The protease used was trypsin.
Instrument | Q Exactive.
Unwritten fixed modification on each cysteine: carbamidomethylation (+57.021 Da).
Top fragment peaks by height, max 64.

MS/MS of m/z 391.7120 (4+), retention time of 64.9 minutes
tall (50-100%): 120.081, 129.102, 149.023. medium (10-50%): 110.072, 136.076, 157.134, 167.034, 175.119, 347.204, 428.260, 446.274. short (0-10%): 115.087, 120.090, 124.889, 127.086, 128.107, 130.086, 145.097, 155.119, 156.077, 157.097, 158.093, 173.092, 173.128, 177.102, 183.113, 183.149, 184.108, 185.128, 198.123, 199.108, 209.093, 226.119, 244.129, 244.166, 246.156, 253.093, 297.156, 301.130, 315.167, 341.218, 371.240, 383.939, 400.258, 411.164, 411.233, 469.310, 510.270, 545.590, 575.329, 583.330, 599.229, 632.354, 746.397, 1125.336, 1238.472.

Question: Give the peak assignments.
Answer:
m/z 175.119: y_1 +R
m/z 246.156: y_2 +A
m/z 347.204: y_3 +T
m/z 446.274: y_4 +V
m/z 583.330: y_5 +H
m/z 746.397: y_6 +Y
m/z 244.129: b_2 +DK
m/z 315.167: b_3 +A
m/z 158.093: y_1-NH3
m/z 428.260: y_4-H2O
m/z 226.119: b_2-H2O
m/z 297.156: b_3-H2O
m/z 145.097: internal TA-CO
m/z 157.134: internal AL-CO
m/z 173.092: internal TA
m/z 185.128: internal AL
m/z 301.130: internal YH
m/z 110.072: imm(H)
m/z 120.081: imm(F)
m/z 136.076: imm(Y)

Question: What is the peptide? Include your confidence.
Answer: DKALFDKYHVTAR
Confidence in the match: 0.99

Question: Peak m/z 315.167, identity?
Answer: m/z 315.167 = b_3; the first 3 residues (DKA), charge 1+.

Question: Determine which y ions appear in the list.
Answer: y1, y2, y3, y4, y5 and y6.